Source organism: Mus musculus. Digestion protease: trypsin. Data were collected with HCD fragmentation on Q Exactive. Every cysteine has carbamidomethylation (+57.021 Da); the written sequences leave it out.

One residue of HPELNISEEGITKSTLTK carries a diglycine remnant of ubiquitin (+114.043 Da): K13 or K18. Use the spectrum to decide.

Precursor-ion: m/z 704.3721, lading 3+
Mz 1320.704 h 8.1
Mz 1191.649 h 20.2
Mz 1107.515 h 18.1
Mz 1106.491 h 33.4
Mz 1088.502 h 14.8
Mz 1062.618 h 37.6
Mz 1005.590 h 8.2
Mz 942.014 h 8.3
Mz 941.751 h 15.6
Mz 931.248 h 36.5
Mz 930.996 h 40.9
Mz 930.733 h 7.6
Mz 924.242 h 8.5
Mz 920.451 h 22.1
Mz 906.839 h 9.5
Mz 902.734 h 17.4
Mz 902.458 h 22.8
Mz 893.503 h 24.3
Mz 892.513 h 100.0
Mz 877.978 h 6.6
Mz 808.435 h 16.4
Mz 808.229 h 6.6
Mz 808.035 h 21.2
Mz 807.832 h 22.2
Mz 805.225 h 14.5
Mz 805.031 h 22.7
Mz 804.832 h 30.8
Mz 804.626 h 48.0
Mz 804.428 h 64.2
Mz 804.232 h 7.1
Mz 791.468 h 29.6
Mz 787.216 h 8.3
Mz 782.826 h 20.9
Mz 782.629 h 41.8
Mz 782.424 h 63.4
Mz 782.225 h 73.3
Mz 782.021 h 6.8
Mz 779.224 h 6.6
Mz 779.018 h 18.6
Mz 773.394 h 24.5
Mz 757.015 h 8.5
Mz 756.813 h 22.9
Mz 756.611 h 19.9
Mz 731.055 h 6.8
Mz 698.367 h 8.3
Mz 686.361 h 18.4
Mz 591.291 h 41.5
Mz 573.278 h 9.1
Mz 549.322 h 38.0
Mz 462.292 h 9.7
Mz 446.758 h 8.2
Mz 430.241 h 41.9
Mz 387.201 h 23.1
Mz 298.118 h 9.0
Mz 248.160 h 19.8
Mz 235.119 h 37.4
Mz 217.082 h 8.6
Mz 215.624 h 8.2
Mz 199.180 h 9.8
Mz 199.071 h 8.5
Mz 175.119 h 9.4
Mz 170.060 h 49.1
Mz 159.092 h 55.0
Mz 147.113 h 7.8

The peptide is HPELNISEEGITK(+114.04)STLTK, with the modification on K13. Evidence: y2 at 248.160, y4 at 462.292 and y5 at 549.322. Fits K13. Does not fit K18.

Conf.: very strong
Fragment annotation: 147.113 y1, 235.119 b2, 248.160 y2, 387.201 b7-18(2+), 446.758 y7(2+), 462.292 y4, 549.322 y5, 573.278 b5-18, 591.291 b5, 686.361 b6-18, 698.367 p-18(3+), 773.394 b7-18, 791.468 y6, 892.513 y7, 920.451 b8, 1005.590 y8, 1062.618 y9, 1088.502 b10-18, 1106.491 b10, 1191.649 y10, 1320.704 y11